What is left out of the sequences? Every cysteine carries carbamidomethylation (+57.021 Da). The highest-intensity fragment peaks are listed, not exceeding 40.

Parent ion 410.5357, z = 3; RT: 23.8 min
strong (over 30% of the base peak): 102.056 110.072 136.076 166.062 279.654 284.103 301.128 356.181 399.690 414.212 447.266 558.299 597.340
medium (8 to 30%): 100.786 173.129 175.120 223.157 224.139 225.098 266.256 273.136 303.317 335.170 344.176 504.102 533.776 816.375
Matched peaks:
* 447.266 = y4
* 224.139 = y4 2+
* 558.299 = y5 +E[Dehydrated]
* 279.654 = y5 2+
* 344.176 = y6 2+ +E
* 816.375 = y7 +E
* 533.776 = y9 2+ +HI
* 356.181 = y9 3+
* 301.128 = b2 +YH
* 414.212 = b3 +I
* 335.170 = y6-H2O 2+
* 399.690 = y7-H2O 2+
* 273.136 = a2
* 102.056 = imm E
* 110.072 = imm H
* 136.076 = imm Y
Possible peptides:
1. YHIEEE[Dehydrated]GSRK [85%]
2. none of these [15%]
Modifications: dehydration on E6 | Elemental formula: C53H80N16O18 | Precursor mass error: +1.3 ppm | Share of listed intensity explained: 72% | Neutral mass: 1228.585 Da | Residues whose order the peaks leave open: G7-K10

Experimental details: enzyme=trypsin. Fragmentation type: HCD.